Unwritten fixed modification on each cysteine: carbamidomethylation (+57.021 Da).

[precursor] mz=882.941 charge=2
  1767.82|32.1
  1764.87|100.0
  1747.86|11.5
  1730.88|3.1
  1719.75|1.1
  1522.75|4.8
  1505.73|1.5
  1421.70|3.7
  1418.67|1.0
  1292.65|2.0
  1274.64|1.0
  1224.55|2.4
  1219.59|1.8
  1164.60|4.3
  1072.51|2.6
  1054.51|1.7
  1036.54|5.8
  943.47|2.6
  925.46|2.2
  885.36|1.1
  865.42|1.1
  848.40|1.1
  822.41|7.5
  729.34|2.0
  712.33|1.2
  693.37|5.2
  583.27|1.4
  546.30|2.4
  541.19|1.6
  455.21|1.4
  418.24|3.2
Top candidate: ELTEQQK[+86.0368]EFQATAR
Est. probability: 90%
Other candidates: -
Modified residues: hydroxyisobutyrylation on K7
Intensity explained: 73%
Cleavages seen: 10 of 13
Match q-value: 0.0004
Neutral mass: 1763.867 Da
Cleavage: one end was not made by the enzyme
Stretches of unproven order: E1-L2, T12-R14
Fragment assignments:
418.24 y4
455.21 b4-H2O
546.30 y5
583.27 b5-H2O
693.37 y6
729.34 b6
822.41 y7
925.46 b7-H2O
943.47 b7
1036.54 y8
1054.51 b8-H2O
1072.51 b8
1164.60 y9
1219.59 b9
1274.64 y10-H2O
1292.65 y10
1418.67 b11
1421.70 y11
1522.75 y12
1764.87 prec

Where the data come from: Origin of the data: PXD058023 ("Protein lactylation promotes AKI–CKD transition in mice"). The sample was prepared from Mus musculus. Recorded for this sample: material: kidney. Proteolysis: trypsin. Measured on timsTOF Pro. Peaks come from MaxQuant's processed lists, in which most multiply charged fragments are given as 1+.